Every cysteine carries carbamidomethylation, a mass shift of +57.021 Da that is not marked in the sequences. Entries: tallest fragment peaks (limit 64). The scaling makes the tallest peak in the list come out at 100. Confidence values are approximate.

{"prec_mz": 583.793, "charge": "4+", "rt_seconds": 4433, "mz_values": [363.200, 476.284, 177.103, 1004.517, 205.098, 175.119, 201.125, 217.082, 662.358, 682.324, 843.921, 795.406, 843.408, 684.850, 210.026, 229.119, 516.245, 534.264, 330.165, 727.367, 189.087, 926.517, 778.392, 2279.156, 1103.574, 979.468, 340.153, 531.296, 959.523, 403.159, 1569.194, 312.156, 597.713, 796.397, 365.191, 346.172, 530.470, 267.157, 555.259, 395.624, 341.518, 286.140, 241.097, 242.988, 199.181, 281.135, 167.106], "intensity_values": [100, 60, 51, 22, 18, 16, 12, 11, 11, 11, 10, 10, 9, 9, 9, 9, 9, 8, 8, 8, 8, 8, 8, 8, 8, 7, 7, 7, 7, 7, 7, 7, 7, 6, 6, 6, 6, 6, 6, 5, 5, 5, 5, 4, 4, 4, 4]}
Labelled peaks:
175.119,y1 +R
363.200,y3 +ST
476.284,y4 +L
662.358,y5 +W
1004.517,y8 +LNS(fo)
1103.574,y9 +V
684.850,y12 2+ +GAH
843.408,y15 2+ +SET
205.098,b2 +GF
778.392,b15 2+
346.172,y3-NH3
403.159,b4-H2O
516.245,b5-H2O
177.103,a2
189.087,int(ST)
201.125,int(LS)
217.082,int(TD)
229.119,int(DL)
312.156,int(TDL-H2O)
330.165,int(TDL)
365.191,int(GAHV)
Plausible peptides:
1. GFTDLLSETGAHVLNS(fo)WLSTR (90%)
Chemical formula: C103H158N28O34 | Monoisotopic mass: 2331.1495 Da | Intensity explained: 69% | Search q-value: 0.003 | Source protein: Elongation factor 1-beta (FUG_LOCUS257877, A0A2H3FTD3) | Location: 2-22 | Residues the ladder does not order: G1-F2, T3-L6, S7-T9, G10-H12, L14-N15, S19-T20

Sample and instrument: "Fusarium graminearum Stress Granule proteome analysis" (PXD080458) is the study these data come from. Biological source: Fusarium graminearum. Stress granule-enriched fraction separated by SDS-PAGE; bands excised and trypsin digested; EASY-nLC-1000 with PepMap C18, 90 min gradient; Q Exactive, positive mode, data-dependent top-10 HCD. Conditions of this sample: extract: stress granule-enriched fraction. The digestion used trypsin. The instrument in this experiment was Q Exactive.